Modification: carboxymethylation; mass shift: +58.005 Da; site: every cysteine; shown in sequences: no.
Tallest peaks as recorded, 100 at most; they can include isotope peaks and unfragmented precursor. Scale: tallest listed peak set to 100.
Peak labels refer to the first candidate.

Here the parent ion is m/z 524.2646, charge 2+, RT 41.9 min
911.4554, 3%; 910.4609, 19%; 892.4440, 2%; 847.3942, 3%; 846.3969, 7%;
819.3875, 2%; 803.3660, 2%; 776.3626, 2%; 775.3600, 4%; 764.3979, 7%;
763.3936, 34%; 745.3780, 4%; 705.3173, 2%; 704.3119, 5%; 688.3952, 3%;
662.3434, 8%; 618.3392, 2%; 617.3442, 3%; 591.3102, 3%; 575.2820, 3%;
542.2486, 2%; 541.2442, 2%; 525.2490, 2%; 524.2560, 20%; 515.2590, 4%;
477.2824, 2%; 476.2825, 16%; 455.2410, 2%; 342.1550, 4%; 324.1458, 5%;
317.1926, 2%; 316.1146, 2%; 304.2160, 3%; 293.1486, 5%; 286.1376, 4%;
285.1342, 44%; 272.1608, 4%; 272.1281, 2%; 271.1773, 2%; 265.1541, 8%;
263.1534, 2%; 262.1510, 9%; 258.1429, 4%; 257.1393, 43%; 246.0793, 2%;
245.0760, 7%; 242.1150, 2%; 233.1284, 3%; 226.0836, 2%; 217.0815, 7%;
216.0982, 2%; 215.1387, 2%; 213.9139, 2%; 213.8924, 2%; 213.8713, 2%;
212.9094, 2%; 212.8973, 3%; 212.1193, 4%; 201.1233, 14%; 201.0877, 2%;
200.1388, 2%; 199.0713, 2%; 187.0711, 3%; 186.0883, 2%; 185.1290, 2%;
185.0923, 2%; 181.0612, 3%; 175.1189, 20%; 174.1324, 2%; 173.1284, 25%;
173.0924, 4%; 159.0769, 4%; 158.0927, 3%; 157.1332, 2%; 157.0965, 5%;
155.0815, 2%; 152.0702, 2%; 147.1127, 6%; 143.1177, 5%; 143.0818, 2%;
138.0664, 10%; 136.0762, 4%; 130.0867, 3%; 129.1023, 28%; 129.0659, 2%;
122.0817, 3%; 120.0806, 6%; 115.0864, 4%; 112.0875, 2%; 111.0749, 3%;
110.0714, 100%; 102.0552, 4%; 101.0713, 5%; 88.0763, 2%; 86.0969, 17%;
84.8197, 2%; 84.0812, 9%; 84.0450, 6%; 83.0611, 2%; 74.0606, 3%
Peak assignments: 74.0606 (immonium T), 86.0969 (immonium L/I), 110.0714 (immonium H), 111.0749 (immonium H isotope), 112.0875 (immonium R-NH3), 120.0806 (immonium F), 155.0815 (internal-TA-H2O), 158.0927 (y1-NH3), 159.0769 (internal-AD-CO), 173.0924 (internal-TA), 175.1189 (y1), 187.0711 (internal-AD), 215.1387 (internal-TL), 257.1393 (a2), 258.1429 (a2 isotope), 271.1773 (y2-NH3), 285.1342 (b2), 286.1376 (b2 isotope), 476.2825 (y4), 477.2824 (y4 isotope), 515.2590 (precursor-H2O^2+), 591.3102 (y5), 662.3434 (y6), 745.3780 (y7-H2O), 763.3936 (y7), 764.3979 (y7 isotope), 892.4440 (y8-H2O), 910.4609 (y8)
Best match: HFTADSTLR
ID confidence: 0.99
Close rivals: none found
Formula: C45H70N14O15; Theoretical neutral mass: 1046.5145 Da; Cleavages seen: 6 of 8; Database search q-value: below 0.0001; Protein match: Bassoon presynaptic cytomatrix protein (BSN, F6T4B8); Protein's organism: Callithrix jacchus; Precursor neutral mass: 1046.515 Da

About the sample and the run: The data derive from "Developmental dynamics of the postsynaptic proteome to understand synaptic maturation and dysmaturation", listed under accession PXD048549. Species in the dataset: Callithrix jacchus and Mus musculus. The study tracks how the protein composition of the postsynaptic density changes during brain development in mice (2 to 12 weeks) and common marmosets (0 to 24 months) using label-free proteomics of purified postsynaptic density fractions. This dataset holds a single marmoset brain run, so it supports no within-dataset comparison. Sample conditions: health: normal; time: adult; extract: postsynaptic density fraction. The digestion used trypsin. Tandem mass spectra were obtained on Q Exactive HF-X by means of HCD fragmentation.